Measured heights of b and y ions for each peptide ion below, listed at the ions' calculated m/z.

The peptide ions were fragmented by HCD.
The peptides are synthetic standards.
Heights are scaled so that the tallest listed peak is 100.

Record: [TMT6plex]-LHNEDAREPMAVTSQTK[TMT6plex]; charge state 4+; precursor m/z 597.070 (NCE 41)
239.165 2 y2++
240.660 5 b2++
297.682 9 b3++
343.254 30 b1
362.203 5 b4++
376.276 74 y1
398.874 14 b8+++
419.716 8 b5++
431.225 27 b9+++
455.235 3 b6++
474.905 4 b10+++
477.323 100 y2
480.313 19 b2
498.584 4 b11+++
533.286 14 b7++
594.356 5 b3
596.334 1 y9++
597.807 36 b8++
605.382 29 y3
646.333 19 b9++
692.414 32 y4
711.854 83 b10++
723.399 6 b4
747.372 91 b11++
793.462 15 y5
796.906 12 b12++
838.426 53 b5
847.430 3 b13++
909.463 3 b6
1194.606 1 b8
1493.737 2 b11

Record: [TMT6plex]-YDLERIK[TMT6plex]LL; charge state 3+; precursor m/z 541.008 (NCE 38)
245.186 6 y2
393.234 6 b1
436.318 25 y5++
453.748 19 b5++
500.839 19 y6++
508.260 81 b2
557.381 100 y7++
602.444 25 y3
614.895 12 y8++
621.345 25 b3
715.528 12 y4
750.387 12 b4

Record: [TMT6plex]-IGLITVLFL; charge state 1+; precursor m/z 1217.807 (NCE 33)
279.170 3 y2
343.254 23 b1
400.276 24 b2
513.360 89 b3
626.444 74 b4
727.492 100 b5
826.560 83 b6
939.644 69 b7
1086.712 18 b8

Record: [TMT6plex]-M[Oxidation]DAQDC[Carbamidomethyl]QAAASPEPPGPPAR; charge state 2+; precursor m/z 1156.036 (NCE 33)
175.119 5 y1
343.209 2 y3
377.206 6 b1
440.262 8 y4
492.233 14 b2
497.283 3 y5
563.270 4 b3
594.336 6 y6
691.389 100 y7
806.355 14 b5
820.431 1 y8
917.484 21 y9
966.386 2 b6
1004.516 15 y10
1075.553 10 y11
1094.444 4 b7
1146.590 10 y12
1165.482 4 b8
1217.627 7 y13
1236.519 4 b9
1307.556 4 b10
1345.686 3 y14
1394.588 3 b11
1505.717 10 y15
1620.683 7 b13
1819.839 3 y18

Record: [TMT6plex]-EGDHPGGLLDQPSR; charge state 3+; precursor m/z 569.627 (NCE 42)
175.119 11 y1
262.151 1 y2
334.664 11 b4++
359.204 18 y3
383.190 2 b5++
411.701 7 b6++
416.234 6 b2
440.212 12 b7++
487.262 37 y4
496.754 2 b8++
520.280 1 y10++
531.261 100 b3
553.296 3 b9++
602.289 9 y5
610.809 2 b10++
668.320 20 b4
715.373 8 y6
828.457 2 y7
885.479 7 y8
942.500 16 y9
1039.553 5 y10

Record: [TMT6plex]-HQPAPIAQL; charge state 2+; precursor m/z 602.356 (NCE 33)
132.102 5 y1
260.160 15 y2
331.198 9 y3
332.192 100 b4++
367.229 16 b1
380.719 44 b5++
437.261 53 b6++
472.779 35 b7++
495.288 54 b2
536.809 24 b8++
541.334 14 y5
592.340 4 b3
663.378 90 b4
709.424 2 y7
760.430 1 b5
873.514 25 b6
944.552 32 b7
1072.610 2 b8

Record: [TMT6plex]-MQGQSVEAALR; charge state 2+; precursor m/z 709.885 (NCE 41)
175.119 100 y1
288.203 9 y2
359.240 10 y3
361.211 47 b1
430.277 58 y4
489.269 33 b2
546.291 18 b3
559.320 10 y5
658.388 8 y6
674.349 42 b4
745.420 13 y7
761.381 62 b5
860.450 26 b6
873.479 5 y8
930.500 23 y9
989.492 41 b7
1058.559 22 y10
1060.529 23 b8
1131.567 9 b9